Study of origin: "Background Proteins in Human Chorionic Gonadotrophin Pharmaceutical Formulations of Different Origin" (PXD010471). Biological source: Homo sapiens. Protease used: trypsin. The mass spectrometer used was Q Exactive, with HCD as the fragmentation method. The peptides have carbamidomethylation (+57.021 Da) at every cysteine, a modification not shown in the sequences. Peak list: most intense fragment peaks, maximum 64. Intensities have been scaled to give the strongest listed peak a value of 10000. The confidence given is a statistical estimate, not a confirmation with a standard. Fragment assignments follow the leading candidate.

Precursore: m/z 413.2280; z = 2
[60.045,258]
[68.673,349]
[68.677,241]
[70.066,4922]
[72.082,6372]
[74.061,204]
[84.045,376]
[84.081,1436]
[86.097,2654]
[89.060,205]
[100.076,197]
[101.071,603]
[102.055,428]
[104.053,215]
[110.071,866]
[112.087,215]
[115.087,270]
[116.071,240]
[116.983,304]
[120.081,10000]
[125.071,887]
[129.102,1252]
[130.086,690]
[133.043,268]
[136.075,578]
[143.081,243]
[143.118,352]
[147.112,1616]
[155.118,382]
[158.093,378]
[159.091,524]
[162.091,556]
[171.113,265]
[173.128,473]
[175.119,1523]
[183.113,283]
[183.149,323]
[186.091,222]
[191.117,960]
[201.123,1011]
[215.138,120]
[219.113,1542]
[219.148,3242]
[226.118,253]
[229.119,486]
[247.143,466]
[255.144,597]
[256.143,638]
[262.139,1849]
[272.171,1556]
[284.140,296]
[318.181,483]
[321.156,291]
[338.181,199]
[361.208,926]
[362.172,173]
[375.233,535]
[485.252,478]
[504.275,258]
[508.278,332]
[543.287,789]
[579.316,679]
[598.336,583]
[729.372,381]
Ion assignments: imm(V) (72.082), imm(K-NH3) (84.081), imm(F) (120.081), y1-H2O (129.102), y1-NH3 (130.086), internal VA-CO (143.118), y1 (147.112), internal VA (171.113), internal AF-CO (191.117), internal AF (219.113), a2 (219.148), b2 (247.143), y2 (262.139), b3 (318.181), y3 (361.208), internal FVD (362.172), y4 (508.278), y5 (579.316)
Potential peptides:
1. FVAFVDK (75%)
2. none of these (25%)
Neutral mass: 824.441 Da